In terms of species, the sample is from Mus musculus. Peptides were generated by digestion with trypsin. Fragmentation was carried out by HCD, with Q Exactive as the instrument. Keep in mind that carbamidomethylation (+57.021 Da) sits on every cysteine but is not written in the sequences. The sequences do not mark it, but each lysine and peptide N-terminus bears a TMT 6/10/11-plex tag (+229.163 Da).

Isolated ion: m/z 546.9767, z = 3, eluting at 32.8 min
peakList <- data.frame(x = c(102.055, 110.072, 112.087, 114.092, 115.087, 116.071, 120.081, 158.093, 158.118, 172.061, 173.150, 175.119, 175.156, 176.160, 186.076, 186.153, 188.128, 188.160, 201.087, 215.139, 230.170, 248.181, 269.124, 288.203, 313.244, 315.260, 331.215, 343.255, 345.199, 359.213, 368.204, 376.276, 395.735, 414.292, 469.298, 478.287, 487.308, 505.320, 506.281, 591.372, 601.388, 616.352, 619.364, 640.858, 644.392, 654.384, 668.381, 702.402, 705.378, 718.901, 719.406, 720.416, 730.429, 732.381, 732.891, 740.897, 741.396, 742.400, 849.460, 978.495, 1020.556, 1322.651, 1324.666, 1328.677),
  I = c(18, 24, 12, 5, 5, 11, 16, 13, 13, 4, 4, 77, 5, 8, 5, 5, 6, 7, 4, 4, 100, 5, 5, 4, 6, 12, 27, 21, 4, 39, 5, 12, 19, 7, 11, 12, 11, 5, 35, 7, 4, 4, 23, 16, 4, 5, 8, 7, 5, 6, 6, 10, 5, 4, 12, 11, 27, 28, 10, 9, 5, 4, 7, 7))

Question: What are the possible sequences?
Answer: EFLTEEKER
Estimated confidence: 99%

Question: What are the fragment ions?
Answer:
| m/z | ion |
|---|---|
| 102.055 | Imm-E |
| 112.087 | Imm-R-17 |
| 120.081 | Imm-F |
| 158.093 | y1-17 |
| 175.119 | y1 |
| 215.139 | internal-LT |
| 230.170 | cleaved tag |
| 331.215 | y3^2 |
| 359.213 | b1 |
| 395.735 | y4^2 |
| 469.298 | internal-EK-18 |
| 478.287 | a2 |
| 487.308 | internal-EK |
| 506.281 | b2 |
| 591.372 | a3 |
| 616.352 | internal-EEK |
| 619.364 | b3 |
| 640.858 | y8^2 |
| 644.392 | y3-17 |
| 668.381 | b7^2 |
| 702.402 | b4-18 |
| 720.416 | b4 |
| 732.891 | b8^2 |
| 849.460 | b5 |
| 978.495 | b6 |
| 1020.556 | y6 |

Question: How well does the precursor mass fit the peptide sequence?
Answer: Calc. m/z 546.9750, error +3.2 ppm.

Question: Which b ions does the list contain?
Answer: b1, b2, b3, b4, b5, b6, b7 and b8.